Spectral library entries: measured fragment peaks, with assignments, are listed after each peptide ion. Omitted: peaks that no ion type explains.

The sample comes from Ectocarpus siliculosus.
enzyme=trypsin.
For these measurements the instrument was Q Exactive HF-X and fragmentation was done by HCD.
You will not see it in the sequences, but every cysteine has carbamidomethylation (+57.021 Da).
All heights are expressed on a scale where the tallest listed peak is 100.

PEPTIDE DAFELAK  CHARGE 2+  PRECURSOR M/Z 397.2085
#1 84.045 / 3 <immonium E-H2O>
#2 84.081 / 21 <immonium K-NH3>
#3 86.097 / 82 <immonium L/I>
#4 88.040 / 10 <a1>
#5 102.056 / 3 <immonium E>
#6 120.081 / 68 <immonium F>
#7 129.103 / 28 <y1-H2O>
#8 130.087 / 14 <y1-NH3>
#9 147.113 / 31 <y1>
#10 159.077 / 100 <a2>
#11 187.072 / 25 <b2>
#12 200.139 / 4 <y2-H2O>
#13 215.138 / 3 <internal EL-CO>
#14 218.150 / 30 <y2>
#15 243.136 / 3 <internal EL>
#16 249.124 / 8 <internal FE-CO>
#17 277.119 / 19 <internal FE>
#18 304.176 / 4 <y5^2+>
#19 331.235 / 19 <y3>
#20 390.203 / 9 <internal FEL>
#21 442.268 / 6 <y4-H2O>
#22 460.277 / 16 <y4>
#23 607.345 / 19 <y5>
Confidence: 99%

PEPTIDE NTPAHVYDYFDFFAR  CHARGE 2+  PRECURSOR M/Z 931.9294
#1 136.076 / 9 <immonium Y>
#2 141.103 / 4 <internal PA-CO>
#3 169.097 / 8 <internal PA>
#4 175.119 / 18 <y1>
#5 188.103 / 21 <a2>
#6 198.088 / 5 <b2-H2O>
#7 209.140 / 14 <internal HV-CO>
#8 216.098 / 21 <b2>
#9 237.135 / 19 <internal HV>
#10 246.155 / 4 <y2>
#11 295.141 / 8 <b3-H2O>
#12 306.156 / 38 <internal PAH>
#13 313.150 / 5 <b3>
#14 384.186 / 4 <b4>
#15 393.227 / 5 <y3>
#16 405.224 / 23 <internal PAHV>
#17 493.252 / 12 <a5>
#18 503.235 / 11 <b5-H2O>
#19 504.222 / 10 <b5-NH3>
#20 515.227 / 4 <internal HVYD>
#21 521.247 / 27 <b5>
#22 540.293 / 47 <y4>
#23 568.290 / 5 <internal PAHVY>
#24 592.322 / 9 <a6>
#25 602.305 / 9 <b6-H2O>
#26 620.315 / 19 <b6>
#27 655.320 / 8 <y5>
#28 683.316 / 7 <internal PAHVYD>
#29 740.338 / 35 <y11^2+>
#30 740.840 / 35 <y11^2+ isotope>
#31 802.389 / 10 <y6>
#32 824.384 / 59 <y13^2+>
#33 874.908 / 6 <y14^2+>
#34 875.405 / 7 <y14^2+ isotope>
#35 898.401 / 5 <b8>
#36 922.925 / 18 <p-H2O^2+>
#37 923.421 / 32 <p-NH3^2+>
#38 965.452 / 35 <y7>
#39 1080.478 / 26 <y8>
#40 1243.542 / 100 <y9>
#41 1342.612 / 55 <y10>
#42 1479.670 / 21 <y11>
#43 1550.711 / 11 <y12>
#44 1647.765 / 17 <y13>
Confidence: 99%

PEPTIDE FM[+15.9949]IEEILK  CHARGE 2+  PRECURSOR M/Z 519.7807
#1 84.081 / 29 <immonium K-NH3>
#2 86.097 / 49 <immonium L/I>
#3 102.055 / 6 <immonium E>
#4 120.081 / 100 <immonium F>
#5 129.103 / 26 <y1-H2O>
#6 130.087 / 15 <y1-NH3>
#7 147.113 / 28 <y1>
#8 231.114 / 10 <b2-CH4SO>
#9 260.197 / 14 <y2>
#10 295.111 / 21 <b2>
#11 372.177 / 15 <internal IEE>
#12 487.782 / 15 <p-CH4SO^2+>
#13 631.367 / 11 <y5>
#14 744.451 / 24 <y6>
Confidence: 99%

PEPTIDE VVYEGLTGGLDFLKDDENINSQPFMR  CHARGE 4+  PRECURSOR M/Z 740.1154
#1 216.098 / 6 <internal SQ>
#2 228.134 / 6 <internal NI>
#3 263.103 / 4 <internal DF>
#4 265.118 / 13 <internal YE-CO>
#5 275.644 / 11 <y4^2+>
#6 293.113 / 16 <internal YE>
#7 300.155 / 4 <internal EGL>
#8 306.159 / 5 <y2>
#9 350.134 / 18 <internal YEG>
#10 362.209 / 8 <b3>
#11 392.181 / 3 <internal VYE>
#12 449.200 / 3 <internal VYEG>
#13 453.227 / 7 <y3>
#14 491.248 / 5 <b4>
#15 533.254 / 8 <y4-NH3>
#16 548.273 / 4 <b5>
#17 550.280 / 100 <y4>
#18 678.338 / 15 <y5>
#19 744.393 / 4 <b7-H2O>
#20 748.349 / 4 <y6-NH3>
#21 762.397 / 4 <b7>
#22 765.370 / 39 <y6>
#23 861.406 / 7 <y7-H2O>
#24 862.390 / 18 <y7-NH3>
#25 876.437 / 6 <b9>
#26 879.413 / 56 <y7>
#27 927.452 / 3 <y15^2+>
#28 975.480 / 4 <y8-NH3>
#29 976.455 / 5 <y16-NH3^2+>
#30 992.506 / 5 <y8>
#31 1041.509 / 5 <y17^2+>
#32 1089.518 / 4 <y9-NH3>
#33 1098.531 / 4 <y19^2+>
#34 1104.560 / 3 <b11>
#35 1140.534 / 6 <b21^2+>
#36 1149.058 / 4 <y20^2+>
#37 1149.550 / 7 <y20^2+ isotope>
Confidence: 99%

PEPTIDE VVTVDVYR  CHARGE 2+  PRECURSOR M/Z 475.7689
#1 72.081 / 91 <immonium V>
#2 74.061 / 9 <immonium T>
#3 112.087 / 8 <immonium R-NH3>
#4 136.076 / 32 <immonium Y>
#5 158.093 / 7 <y1-NH3>
#6 171.149 / 100 <a2>
#7 175.119 / 49 <y1>
#8 199.144 / 36 <b2>
#9 282.181 / 17 <b3-H2O>
#10 321.156 / 7 <y2-NH3>
#11 437.252 / 17 <y3>
#12 466.759 / 7 <p-H2O^2+>
#13 552.277 / 23 <y4>
#14 651.346 / 13 <y5>
#15 752.394 / 57 <y6>
Confidence: 99%

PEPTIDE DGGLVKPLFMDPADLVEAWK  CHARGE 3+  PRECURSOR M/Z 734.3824
#1 159.092 / 15 <immonium W>
#2 169.097 / 19 <internal PA>
#3 173.056 / 18 <b2>
#4 183.149 / 9 <internal PL-CO>
#5 185.092 / 10 <internal DP-CO>
#6 211.144 / 14 <internal PL>
#7 213.087 / 8 <internal DP>
#8 228.134 / 8 <internal GGL>
#9 228.170 / 12 <internal VK>
#10 229.118 / 8 <internal DL>
#11 230.077 / 63 <b3>
#12 247.076 / 13 <internal MD>
#13 284.124 / 45 <internal DPA>
#14 315.166 / 29 <a4>
#15 333.192 / 25 <y2>
#16 343.161 / 64 <b4>
#17 358.213 / 16 <internal PLF>
#18 394.143 / 8 <internal FMD>
#19 397.209 / 19 <internal PADL>
#20 399.152 / 12 <internal DPAD>
#21 404.230 / 23 <y3>
#22 414.233 / 9 <a5>
#23 442.229 / 30 <b5>
#24 486.307 / 28 <internal KPLF>
#25 496.277 / 11 <internal PADLV>
#26 514.775 / 75 <y9^2+>
#27 533.271 / 31 <y4>
#28 604.284 / 32 <internal PLFMD>
#29 632.340 / 36 <y5>
#30 745.424 / 25 <y6>
#31 780.463 / 32 <b8>
#32 860.451 / 62 <y7>
#33 927.530 / 43 <b9>
#34 931.488 / 47 <y8>
#35 1028.540 / 100 <y9>
#36 1058.564 / 13 <b10>
#37 1143.572 / 28 <y10>
#38 1173.594 / 46 <b11>
#39 1274.605 / 10 <y11>
Confidence: 99%